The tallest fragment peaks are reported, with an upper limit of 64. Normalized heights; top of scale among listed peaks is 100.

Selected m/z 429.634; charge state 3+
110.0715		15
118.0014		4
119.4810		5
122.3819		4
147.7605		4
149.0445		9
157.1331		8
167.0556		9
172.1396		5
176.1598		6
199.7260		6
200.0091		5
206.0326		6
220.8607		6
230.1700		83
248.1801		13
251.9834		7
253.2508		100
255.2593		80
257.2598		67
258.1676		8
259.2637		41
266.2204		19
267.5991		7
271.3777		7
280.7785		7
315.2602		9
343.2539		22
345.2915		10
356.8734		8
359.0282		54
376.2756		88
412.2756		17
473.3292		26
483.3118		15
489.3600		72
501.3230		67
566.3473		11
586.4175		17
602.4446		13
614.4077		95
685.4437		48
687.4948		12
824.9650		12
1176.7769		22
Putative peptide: [+229.1629]-ISALALLK[+229.1629]
P(correct): 99%
Modifications: a TMT 6/10/11-plex tag on the N-terminus and a TMT 6/10/11-plex tag on K8
Formula: C55[13C]8H113N11[15N]2O14
Intensity explained: 48%
Order not shown by the fragments: S2-A3
Ion assignments: 230.1700 intact tag | 315.2602 a1 | 343.2539 b1 | 376.2756 y1 | 412.2756 b2-H2O | 473.3292 a3 | 483.3118 b3-H2O | 489.3600 y2 | 501.3230 b3 | 602.4446 y3 | 614.4077 b4 | 685.4437 b5

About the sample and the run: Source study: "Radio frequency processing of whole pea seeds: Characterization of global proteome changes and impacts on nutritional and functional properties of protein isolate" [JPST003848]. Organism: Lathyrus oleraceus subsp. oleraceus. Proteolysis was carried out with trypsin. What were the spectra measured on? Q Exactive.